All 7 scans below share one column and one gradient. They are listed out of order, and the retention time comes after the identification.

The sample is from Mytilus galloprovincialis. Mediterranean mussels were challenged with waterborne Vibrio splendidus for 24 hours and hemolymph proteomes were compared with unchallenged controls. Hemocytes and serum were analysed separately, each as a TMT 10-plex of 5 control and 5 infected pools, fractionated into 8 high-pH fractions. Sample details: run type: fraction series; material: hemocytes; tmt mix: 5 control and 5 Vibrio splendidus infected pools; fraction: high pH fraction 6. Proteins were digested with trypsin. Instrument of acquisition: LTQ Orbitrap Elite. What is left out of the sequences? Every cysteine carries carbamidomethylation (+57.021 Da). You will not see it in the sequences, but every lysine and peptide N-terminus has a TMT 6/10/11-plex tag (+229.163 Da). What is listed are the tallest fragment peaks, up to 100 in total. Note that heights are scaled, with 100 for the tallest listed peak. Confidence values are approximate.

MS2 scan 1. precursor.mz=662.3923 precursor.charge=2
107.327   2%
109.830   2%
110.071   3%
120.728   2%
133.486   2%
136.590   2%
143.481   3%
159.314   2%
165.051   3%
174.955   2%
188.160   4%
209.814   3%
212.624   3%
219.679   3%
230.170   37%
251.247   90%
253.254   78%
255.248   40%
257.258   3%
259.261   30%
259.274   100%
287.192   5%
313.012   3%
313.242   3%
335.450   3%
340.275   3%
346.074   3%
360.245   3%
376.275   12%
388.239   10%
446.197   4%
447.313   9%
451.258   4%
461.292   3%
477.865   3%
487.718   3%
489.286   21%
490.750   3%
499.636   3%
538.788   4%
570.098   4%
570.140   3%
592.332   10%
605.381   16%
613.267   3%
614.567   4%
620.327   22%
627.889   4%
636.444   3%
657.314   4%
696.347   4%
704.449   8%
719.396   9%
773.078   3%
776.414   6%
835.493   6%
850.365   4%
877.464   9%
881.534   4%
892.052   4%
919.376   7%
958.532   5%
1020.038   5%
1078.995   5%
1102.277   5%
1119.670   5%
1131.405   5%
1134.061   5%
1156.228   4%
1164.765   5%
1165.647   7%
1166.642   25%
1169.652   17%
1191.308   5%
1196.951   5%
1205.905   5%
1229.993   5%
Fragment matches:
376.275,y1 +K
447.313,y2 +A
605.381,y4 +GT
704.449,y5 +V
835.493,y6 +M
287.192,b1 +G
388.239,b2 +T
489.286,b3 +T
620.327,b4 +M
719.396,b5 +V
776.414,b6 +G
877.464,b7 +T
360.245,a2
461.292,a3
592.332,a4
230.170,whole tag
Top hit: GTTMVGTAK
Estimated confidence: confident, 99%
Elution time: 67.7 minutes

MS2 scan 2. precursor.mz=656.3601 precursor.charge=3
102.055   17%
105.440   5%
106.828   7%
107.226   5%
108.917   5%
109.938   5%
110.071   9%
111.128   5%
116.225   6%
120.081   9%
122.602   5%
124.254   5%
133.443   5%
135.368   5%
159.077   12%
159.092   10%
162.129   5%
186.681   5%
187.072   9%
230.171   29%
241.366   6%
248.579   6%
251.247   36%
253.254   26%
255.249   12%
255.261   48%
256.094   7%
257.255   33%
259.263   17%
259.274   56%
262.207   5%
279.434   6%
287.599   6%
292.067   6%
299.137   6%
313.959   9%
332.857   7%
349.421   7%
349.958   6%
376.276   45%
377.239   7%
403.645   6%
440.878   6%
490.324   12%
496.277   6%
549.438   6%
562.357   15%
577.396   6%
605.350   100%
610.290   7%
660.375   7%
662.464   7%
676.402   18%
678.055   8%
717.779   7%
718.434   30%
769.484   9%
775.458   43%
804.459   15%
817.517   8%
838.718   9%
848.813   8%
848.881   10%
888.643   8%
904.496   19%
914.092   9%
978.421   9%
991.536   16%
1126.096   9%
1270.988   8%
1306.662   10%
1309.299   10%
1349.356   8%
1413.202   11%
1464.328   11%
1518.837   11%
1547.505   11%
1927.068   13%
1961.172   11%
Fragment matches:
376.276,y1 +K
562.357,y2 +W
676.402,y3 +N
804.459,y5 +GA
377.239,b1 +F
490.324,b2 +I
605.350,b3 +D
718.434,b4 +L
775.458,b5 +G
904.496,b6 +E
991.536,b7 +S
102.055,imm. E
120.081,imm. F
159.092,imm. W
230.171,whole tag
Top hit: FIDLGESATGANWK
Estimated confidence: confident, 99%
Elution time: 153.0 minutes

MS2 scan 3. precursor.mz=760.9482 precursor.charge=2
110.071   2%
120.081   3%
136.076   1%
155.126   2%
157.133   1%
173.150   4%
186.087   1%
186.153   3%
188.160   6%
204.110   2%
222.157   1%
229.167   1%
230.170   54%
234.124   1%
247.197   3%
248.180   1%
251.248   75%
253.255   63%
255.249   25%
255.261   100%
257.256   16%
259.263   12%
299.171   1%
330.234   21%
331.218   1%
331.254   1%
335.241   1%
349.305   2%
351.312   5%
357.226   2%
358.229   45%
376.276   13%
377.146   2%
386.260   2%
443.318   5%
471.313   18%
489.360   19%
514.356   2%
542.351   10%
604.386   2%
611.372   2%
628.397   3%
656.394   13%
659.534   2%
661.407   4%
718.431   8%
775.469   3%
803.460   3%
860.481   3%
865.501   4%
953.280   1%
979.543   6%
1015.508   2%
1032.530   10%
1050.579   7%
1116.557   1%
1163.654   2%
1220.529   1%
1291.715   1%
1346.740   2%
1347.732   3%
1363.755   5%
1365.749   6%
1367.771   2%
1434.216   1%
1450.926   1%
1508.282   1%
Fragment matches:
376.276,y1 +K
489.360,y2 +I
604.386,y3 +D
661.407,y4 +G
718.431,y5 +G
865.501,y6 +F
979.543,y7 +N
1050.579,y8 +A
1163.654,y9 +I
358.229,b1 +Q
471.313,b2 +I
542.351,b3 +A
656.394,b4 +N
803.460,b5 +F
860.481,b6 +G
1032.530,b8 +GD
1015.508,b8-NH3
330.234,a1
443.318,a2
514.356,a3
628.397,a4
775.469,a5
299.171,int. IAN
377.146,int. FGGD
120.081,imm. F
230.170,whole tag
Top hit: QIANFGGDIK
Estimated confidence: confident, 99%
Elution time: 110.5 minutes

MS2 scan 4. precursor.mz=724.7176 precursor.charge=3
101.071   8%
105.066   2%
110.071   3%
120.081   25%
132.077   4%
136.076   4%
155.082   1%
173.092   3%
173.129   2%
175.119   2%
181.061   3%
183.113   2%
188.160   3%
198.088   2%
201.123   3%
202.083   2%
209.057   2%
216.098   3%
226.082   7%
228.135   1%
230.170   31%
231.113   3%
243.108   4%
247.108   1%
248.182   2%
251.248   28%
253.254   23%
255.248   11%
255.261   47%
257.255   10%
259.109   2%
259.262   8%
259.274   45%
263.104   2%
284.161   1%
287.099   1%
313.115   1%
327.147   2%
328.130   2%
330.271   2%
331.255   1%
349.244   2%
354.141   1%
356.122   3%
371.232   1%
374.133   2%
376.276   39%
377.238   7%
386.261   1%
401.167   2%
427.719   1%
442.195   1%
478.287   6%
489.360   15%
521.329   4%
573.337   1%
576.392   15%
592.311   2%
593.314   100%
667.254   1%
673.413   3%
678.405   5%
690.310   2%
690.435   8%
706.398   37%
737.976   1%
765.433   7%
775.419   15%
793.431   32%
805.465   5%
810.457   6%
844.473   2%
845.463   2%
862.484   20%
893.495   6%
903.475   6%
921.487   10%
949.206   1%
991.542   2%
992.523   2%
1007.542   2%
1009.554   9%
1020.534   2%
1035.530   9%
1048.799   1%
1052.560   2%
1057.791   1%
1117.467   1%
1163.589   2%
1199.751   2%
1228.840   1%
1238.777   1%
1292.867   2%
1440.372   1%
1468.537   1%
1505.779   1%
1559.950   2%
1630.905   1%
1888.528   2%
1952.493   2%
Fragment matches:
376.276,y1 +K
489.360,y2 +I
576.392,y3 +S
690.435,y4 +N
805.465,y5 +D
862.484,y6 +G
1009.554,y7 +F
377.238,b1 +F
478.287,b2 +T
593.314,b3 +D
706.398,b4 +L
793.431,b5 +S
921.487,b6 +Q
1035.530,b7 +N
1163.589,b8 +Q
673.413,y4-NH3
844.473,y6-H2O
845.463,y6-NH3
991.542,y7-H2O
992.523,y7-NH3
775.419,b5-H2O
903.475,b6-H2O
349.244,a1
678.405,a4
765.433,a5
893.495,a6
1007.542,a7
173.129,int. LS-CO
183.113,int. LS-H2O
198.088,int. SQ-H2O
201.123,int. LS
202.083,int. NS
216.098,int. SQ
243.108,int. QN
287.099,int. GDN
374.133,int. GDNS
101.071,imm. Q
120.081,imm. F
230.170,whole tag
Top hit: FTDLSQNQFGDNSIK
Estimated confidence: confident, 99%
Elution time: 131.9 minutes

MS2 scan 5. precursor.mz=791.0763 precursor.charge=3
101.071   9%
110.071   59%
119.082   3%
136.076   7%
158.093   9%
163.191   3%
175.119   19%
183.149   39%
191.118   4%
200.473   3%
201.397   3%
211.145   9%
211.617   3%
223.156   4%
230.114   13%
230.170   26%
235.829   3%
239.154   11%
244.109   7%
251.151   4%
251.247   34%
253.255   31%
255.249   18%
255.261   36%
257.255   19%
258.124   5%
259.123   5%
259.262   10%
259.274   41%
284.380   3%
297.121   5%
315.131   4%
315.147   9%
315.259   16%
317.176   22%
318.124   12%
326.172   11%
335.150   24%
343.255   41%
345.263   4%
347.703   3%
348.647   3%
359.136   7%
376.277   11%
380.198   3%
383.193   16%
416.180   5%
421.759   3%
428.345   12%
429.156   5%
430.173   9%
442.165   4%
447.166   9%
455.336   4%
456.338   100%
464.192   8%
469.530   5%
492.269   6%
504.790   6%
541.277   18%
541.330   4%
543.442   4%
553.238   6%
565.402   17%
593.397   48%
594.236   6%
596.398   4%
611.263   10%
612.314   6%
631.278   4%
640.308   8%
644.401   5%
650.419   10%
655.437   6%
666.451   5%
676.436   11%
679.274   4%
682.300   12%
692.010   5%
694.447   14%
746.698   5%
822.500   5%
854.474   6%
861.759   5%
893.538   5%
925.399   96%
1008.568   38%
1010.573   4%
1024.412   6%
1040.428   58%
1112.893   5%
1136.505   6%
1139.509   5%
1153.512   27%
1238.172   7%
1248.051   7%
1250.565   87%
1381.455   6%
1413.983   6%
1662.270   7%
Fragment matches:
175.119,y1 +R
335.150,y2 +C
464.192,y3 +E
611.263,y4 +F
682.300,y5 +A
925.399,y7 +GW
1040.428,y8 +D
1153.512,y9 +I
1250.565,y10 +P
343.255,b1 +L
456.338,b2 +L
593.397,b3 +H
694.447,b4 +T
822.500,b5 +Q
893.538,b6 +A
1008.568,b7 +D
504.790,b7^2
158.093,y1-NH3
318.124,y2-NH3
447.166,y3-NH3
594.236,y4-NH3
676.436,b4-H2O
315.259,a1
428.345,a2
565.402,a3
666.451,a4
183.149,int. IP-CO
211.145,int. IP
223.156,int. LH-CO
230.114,int. TQ
244.109,int. GW
251.151,int. LH
258.124,int. WA
315.131,int. QAD
315.147,int. GWA
326.172,int. DIP
359.136,int. DGW
383.193,int. PIDG
416.180,int. TQAD
430.173,int. DGWA
640.308,int. PIDGWA
101.071,imm. Q
110.071,imm. H
230.170,whole tag
Top hit: LLHTQADIPIDGWAFECR
Estimated confidence: confident, 99%
Elution time: 150.3 minutes

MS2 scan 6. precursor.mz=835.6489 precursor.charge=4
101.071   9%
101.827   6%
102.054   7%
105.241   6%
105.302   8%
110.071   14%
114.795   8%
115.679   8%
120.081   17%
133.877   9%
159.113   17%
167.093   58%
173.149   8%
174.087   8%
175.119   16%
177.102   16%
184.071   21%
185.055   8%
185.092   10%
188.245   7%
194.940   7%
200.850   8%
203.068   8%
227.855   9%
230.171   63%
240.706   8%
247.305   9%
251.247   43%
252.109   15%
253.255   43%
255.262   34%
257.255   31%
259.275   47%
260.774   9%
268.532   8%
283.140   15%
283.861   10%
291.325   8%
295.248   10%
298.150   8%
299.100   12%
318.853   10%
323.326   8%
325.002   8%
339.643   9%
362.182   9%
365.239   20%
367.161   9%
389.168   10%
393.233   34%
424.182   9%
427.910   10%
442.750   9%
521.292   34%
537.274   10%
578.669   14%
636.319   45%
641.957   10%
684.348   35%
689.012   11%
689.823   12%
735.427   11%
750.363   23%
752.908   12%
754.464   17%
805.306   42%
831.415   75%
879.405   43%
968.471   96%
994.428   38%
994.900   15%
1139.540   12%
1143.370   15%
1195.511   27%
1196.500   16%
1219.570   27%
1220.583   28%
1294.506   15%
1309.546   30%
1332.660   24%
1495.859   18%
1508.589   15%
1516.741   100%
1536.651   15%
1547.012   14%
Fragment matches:
175.119,y1 +R
537.274,y4 +TFN
1219.570,y10
1332.660,y11 +I
1516.741,y13 +PS
393.233,b1 +Y
521.292,b2 +Q
636.319,b3 +D
750.363,b4 +N
879.405,b5 +E
994.428,b6 +D
1195.511,b8 +SN
1309.546,b9 +N
362.182,y6-H2O^2
365.239,a1
101.071,imm. Q
102.054,imm. E
110.071,imm. H
120.081,imm. F
230.171,whole tag
1220.583,y10 isotope
Top hit: YQDNEDSNNINSVTPSIGHHFFGTFNR
Estimated confidence: confident, 98%
Elution time: 123.8 minutes

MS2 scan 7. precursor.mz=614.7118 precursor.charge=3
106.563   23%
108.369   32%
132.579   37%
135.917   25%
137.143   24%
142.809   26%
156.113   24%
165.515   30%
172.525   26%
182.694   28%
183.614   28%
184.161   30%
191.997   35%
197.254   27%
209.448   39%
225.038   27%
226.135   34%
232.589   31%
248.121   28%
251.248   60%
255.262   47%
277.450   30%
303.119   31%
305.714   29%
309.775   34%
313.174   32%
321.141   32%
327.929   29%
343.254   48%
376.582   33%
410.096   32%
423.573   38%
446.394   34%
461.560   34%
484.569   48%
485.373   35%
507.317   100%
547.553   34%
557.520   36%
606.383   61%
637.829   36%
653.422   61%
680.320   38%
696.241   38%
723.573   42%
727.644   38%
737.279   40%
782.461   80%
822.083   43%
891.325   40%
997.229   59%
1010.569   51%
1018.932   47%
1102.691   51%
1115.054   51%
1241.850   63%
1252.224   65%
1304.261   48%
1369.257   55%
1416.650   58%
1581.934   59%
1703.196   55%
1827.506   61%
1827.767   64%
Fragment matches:
507.317,y2 +MK
606.383,y3 +V
343.254,b1 +L
653.422,b4 +PVN
782.461,b5 +E
1010.569,b7 +VE
Top hit: LPVNEVELLVMK
Estimated confidence: confident, 99%
Elution time: 182.6 minutes